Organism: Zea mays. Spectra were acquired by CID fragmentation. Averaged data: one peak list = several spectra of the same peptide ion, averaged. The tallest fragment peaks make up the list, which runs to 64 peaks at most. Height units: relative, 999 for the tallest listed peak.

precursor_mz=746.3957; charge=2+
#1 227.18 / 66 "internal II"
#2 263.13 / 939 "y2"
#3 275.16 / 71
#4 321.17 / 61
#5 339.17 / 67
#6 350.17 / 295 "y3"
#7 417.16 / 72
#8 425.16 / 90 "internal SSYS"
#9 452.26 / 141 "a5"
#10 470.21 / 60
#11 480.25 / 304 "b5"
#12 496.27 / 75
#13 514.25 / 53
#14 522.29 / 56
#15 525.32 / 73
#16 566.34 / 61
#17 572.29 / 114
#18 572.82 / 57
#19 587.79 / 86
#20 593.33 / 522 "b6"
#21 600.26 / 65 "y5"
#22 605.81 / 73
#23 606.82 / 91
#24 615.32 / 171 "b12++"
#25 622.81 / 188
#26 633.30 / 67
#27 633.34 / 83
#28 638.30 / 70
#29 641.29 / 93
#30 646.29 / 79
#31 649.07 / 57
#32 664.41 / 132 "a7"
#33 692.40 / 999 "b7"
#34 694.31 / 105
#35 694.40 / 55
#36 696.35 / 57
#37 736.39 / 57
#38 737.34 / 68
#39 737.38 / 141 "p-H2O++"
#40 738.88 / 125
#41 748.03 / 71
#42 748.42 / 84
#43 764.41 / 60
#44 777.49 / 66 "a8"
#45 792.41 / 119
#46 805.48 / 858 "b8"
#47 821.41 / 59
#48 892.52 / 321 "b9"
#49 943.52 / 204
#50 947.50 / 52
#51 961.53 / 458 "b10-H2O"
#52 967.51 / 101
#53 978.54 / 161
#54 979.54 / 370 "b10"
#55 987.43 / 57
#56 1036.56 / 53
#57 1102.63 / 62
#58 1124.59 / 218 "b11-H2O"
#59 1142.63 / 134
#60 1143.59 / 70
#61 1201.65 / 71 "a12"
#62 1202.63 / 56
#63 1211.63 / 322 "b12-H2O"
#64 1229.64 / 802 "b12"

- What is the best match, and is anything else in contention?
  ASAHIIVLSSYSPF (almost certain)

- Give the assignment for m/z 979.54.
  For m/z 979.54, the assignment is b10: the first 10 residues (ASAHIIVLSS), charge 1+.

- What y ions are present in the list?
  y2, y3 and y5.